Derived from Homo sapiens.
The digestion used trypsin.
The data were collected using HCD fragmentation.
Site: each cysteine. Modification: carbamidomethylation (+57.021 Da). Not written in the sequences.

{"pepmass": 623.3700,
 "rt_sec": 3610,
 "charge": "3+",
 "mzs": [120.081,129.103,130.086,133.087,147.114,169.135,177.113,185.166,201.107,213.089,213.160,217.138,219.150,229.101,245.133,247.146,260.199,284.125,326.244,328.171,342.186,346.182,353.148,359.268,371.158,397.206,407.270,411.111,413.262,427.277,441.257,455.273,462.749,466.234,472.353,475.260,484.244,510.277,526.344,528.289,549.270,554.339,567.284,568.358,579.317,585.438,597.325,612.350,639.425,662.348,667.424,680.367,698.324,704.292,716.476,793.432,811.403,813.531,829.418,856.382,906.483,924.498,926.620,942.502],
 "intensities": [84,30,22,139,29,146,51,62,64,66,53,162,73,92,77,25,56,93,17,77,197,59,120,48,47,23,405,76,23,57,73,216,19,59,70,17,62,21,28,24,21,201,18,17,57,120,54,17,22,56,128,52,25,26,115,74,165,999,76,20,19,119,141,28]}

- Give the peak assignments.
  129.103 y1-H2O, 130.086 y1-NH3, 147.114 y1, 185.166 int LV-CO, 201.107 int PM-CO, 213.089 int PD, 213.160 int LV, 217.138 a2, 229.101 int PM, 245.133 b2, 260.199 y2, 284.125 int PDA, 326.244 int LLV, 328.171 b3-H2O, 342.186 int LPM, 346.182 b3, 359.268 y3, 371.158 int PDAS, 407.270 y7^2, 441.257 b4-H2O, 455.273 int LLPM, 472.353 y4, 484.244 int PDASL, 554.339 int PMLLV, 585.438 y5, 597.325 int PDASLL, 667.424 int PMLLVL, 716.476 y6, 811.403 b8-H2O, 813.531 y7, 829.418 b8, 924.498 b9-H2O, 926.620 y8, 942.502 b9

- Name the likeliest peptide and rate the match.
    LMTLPDASLLPMLLVLK [strong, 90%]

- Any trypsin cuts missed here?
  Zero.

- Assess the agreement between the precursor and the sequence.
  Taking 623.3715 as the calculated m/z, the error equals -2.4 ppm.